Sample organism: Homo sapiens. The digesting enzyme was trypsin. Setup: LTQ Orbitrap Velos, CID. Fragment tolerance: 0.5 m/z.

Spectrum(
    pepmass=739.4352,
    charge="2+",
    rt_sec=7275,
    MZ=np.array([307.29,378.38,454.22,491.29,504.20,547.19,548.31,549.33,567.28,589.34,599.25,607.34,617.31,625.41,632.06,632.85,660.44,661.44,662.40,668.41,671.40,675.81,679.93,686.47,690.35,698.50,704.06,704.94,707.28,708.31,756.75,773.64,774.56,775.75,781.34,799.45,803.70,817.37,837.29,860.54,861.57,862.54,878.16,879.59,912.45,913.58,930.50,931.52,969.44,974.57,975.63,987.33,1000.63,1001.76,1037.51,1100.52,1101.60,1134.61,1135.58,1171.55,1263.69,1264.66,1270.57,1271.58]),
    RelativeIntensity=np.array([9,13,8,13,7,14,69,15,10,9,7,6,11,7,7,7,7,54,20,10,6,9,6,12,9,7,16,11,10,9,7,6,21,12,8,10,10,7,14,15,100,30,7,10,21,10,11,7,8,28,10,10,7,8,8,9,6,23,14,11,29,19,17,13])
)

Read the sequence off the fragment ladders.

The precursor sits at m/z 739.4352 with charge 2+, so the neutral mass is 1476.856 Da.

With water plus a proton (19.018) as the starting point, the y ladder from the C-terminus reads:
y? 307.29: +288.27 = a mass that would fit C(+57.02) + K/Q
y? 491.29: +184.00 = a mass that would fit A + L/I, or P + S
y? 548.31: +57.02 = G
y? 661.44: +113.13 = L/I
y? 774.56: +113.12 = L/I
y? 861.57: +87.01 = S
y? 974.57: +113.00 = L/I
y? 1134.61: +160.04 = C(+57.02)
y? 1263.69: +129.08 = E
Last y -> MH+ (whole peptide): 214.17 = a mass that would fit D + V, or L/I + T

b series, N-terminal end first, starting from the mass of a proton (1.007):
b? 504.20: +503.19 = an open gap
b? 617.31: +113.11 = L/I
b? 817.37: +200.06 = a mass that would fit A + E, or L/I + S, or T + V
b? 930.50: +113.13 = L/I
b? 987.33: +56.83 = G
b? 1100.52: +113.19 = L/I
b? 1171.55: +71.03 = A
b? 1270.57: +99.02 = V
MH+ less water exceeds the last b ion by 189.28, corresponding to an open gap

Partial sequence: {214.17}EC[Carbamidomethyl]LSLLGLAV{189.28}. Leu and Ile weigh the same, so both are written L.

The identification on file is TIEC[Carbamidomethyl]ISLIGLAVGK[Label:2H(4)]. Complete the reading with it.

- TI: calculated 214.132, observed 214.17
- GK[Label:2H(4)]: calculated 189.142, observed 189.28
The whole peptide comes to 1476.852 Da, against 1476.856 measured.

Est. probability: 0.99
Fragment ions: 307.29 -> y_3 | 491.29 -> y_5 | 548.31 -> y_6 | 661.44 -> y_7 | 774.56 -> y_8 | 861.57 -> y_9 | 974.57 -> y_10 | 1134.61 -> y_11 | 1263.69 -> y_12 | 632.85 -> y_12²⁺ | 504.20 -> b_4 | 617.31 -> b_5 | 817.37 -> b_7 | 930.50 -> b_8 | 987.33 -> b_9 | 1100.52 -> b_10 | 1171.55 -> b_11 | 1270.57 -> b_12 | 679.93 -> y_13-H2O²⁺ | 599.25 -> b_5-H2O | 799.45 -> b_7-H2O | 912.45 -> b_8-H2O | 969.44 -> b_9-H2O | 589.34 -> a_5 | 549.33 -> y_6 iso1 | 662.40 -> y_7 iso1 | 775.75 -> y_8 iso1 | 862.54 -> y_9 iso1 | 913.58 -> b_8-H2O iso1 | 931.52 -> b_8 iso1 | 975.63 -> y_10 iso1 | 1101.60 -> b_10 iso1 | 1135.58 -> y_11 iso1 | 1264.66 -> y_12 iso1 | 1271.58 -> b_12 iso1